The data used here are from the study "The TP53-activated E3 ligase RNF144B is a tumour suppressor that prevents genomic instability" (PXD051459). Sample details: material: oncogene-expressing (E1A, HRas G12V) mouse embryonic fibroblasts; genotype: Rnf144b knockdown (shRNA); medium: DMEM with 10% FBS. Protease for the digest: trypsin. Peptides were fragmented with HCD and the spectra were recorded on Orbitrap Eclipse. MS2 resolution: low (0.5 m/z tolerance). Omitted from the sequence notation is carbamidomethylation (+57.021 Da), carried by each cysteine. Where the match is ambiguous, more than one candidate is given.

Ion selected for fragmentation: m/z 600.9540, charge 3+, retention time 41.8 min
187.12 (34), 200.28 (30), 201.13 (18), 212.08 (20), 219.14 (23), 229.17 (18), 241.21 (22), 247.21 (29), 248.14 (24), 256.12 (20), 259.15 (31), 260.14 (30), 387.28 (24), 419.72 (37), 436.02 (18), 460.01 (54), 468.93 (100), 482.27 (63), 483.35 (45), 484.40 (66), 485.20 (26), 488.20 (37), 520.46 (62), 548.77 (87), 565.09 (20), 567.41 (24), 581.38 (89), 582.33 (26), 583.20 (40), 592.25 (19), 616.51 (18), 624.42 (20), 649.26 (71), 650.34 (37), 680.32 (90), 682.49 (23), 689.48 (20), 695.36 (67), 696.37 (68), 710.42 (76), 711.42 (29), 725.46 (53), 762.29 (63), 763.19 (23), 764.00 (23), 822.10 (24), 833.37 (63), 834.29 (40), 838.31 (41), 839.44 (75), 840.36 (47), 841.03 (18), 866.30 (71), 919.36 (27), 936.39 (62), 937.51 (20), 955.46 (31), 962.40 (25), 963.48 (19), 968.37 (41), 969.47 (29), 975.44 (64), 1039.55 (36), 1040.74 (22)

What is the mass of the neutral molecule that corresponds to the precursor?
In daltons, 1799.840, from (m/z − 1.00728) × 3.

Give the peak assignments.
y5 = 649.26; y6 = 762.29; y7 = 833.37; y8 = 962.40; b2 = 256.12; b4 = 482.27; b5 = 581.38; b6 = 710.42; b7 = 839.44; b8 = 968.37; b9 = 1039.55; b9++ = 520.46; y3-H2O = 387.28; b5 isotope = 582.33; y5 isotope = 650.34; b6 isotope = 711.42; y6 isotope = 763.19; y7 isotope = 834.29; b7 isotope = 840.36; y8 isotope = 963.48; b8 isotope = 969.47; b9 isotope = 1040.74

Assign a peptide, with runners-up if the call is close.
{"RVPEVEEEALEDEEK": "99%"}